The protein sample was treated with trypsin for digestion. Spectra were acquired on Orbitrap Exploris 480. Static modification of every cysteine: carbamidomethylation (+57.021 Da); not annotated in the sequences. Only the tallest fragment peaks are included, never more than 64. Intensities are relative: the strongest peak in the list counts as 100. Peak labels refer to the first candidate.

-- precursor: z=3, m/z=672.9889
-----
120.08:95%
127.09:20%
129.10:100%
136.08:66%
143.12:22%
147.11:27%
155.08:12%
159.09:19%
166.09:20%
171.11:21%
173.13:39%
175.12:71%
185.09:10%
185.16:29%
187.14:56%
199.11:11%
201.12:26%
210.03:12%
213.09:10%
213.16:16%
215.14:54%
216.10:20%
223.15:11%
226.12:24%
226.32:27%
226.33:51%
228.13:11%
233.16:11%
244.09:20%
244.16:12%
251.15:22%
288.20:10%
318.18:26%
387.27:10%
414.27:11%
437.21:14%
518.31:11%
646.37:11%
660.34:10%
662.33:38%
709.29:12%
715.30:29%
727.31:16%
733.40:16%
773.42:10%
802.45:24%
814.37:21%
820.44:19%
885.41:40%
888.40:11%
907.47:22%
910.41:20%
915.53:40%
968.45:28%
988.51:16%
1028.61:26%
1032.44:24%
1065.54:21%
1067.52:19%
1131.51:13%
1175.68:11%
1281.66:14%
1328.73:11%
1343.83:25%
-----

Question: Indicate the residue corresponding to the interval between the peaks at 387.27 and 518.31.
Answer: Here the gap is 131.04, a match for methionine (M) with its residue mass of 131.04.

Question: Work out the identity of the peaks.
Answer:
mz,ion
120.08,imm. F
136.08,imm. Y
171.11,a2
175.12,y1
199.11,b2
251.15,y4-NH3^2
288.20,y2
387.27,y3
518.31,y4
646.37,y5
727.31,b6
733.40,y6
820.44,y7
907.47,y8
1065.54,y10

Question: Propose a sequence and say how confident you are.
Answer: TPSFMYPQGTSSSQMVLR
Posterior probability: 99%
Alternative assignments: none

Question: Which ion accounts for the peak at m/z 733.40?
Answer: Peak m/z 733.40 -> y6: the last 6 residues (SQMVLR), charge 1+.

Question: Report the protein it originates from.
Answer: Neurofascin (Nfasc, P97685), residues 243 to 260.

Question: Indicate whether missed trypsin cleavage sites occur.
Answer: No missed cleavages.

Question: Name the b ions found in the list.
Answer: b2 and b6.